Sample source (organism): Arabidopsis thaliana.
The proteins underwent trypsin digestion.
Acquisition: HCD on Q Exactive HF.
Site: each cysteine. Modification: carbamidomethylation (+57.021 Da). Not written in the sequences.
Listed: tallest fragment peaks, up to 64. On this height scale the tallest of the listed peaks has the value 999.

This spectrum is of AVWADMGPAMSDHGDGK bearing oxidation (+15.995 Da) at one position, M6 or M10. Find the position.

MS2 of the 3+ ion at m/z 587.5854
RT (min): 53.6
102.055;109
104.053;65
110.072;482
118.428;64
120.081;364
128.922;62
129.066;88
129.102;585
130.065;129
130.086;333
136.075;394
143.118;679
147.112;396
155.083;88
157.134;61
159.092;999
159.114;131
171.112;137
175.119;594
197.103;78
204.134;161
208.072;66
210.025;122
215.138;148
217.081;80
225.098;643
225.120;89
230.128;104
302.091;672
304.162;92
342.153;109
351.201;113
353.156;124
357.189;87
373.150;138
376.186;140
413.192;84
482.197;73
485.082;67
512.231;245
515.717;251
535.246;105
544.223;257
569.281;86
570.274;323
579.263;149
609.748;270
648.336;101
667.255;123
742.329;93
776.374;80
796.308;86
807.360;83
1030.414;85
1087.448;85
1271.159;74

AVWADMGPAM[+15.9949]SDHGDGK, modified at M10. Ion evidence (y10²⁺ at 515.717, y11²⁺ at 544.223 and y11 at 1087.448) fits M10, not M6.

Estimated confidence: near certain, 99%
Matched peaks:
147.11: y1 +K
204.13: y2 +G
376.19: y4 +GD
1030.41: y10
515.72: y10²⁺
1087.45: y11 +G
544.22: y11²⁺
609.75: y12²⁺ +M
667.26: y13²⁺ +D
171.11: b2 +AV
357.19: b3 +W
129.10: y1-H2O
130.09: y1-NH3
512.23: y11-CH4SO²⁺
143.12: a2
373.15: WAD internal
104.05: Imm-M
110.07: Imm-H
159.09: Imm-W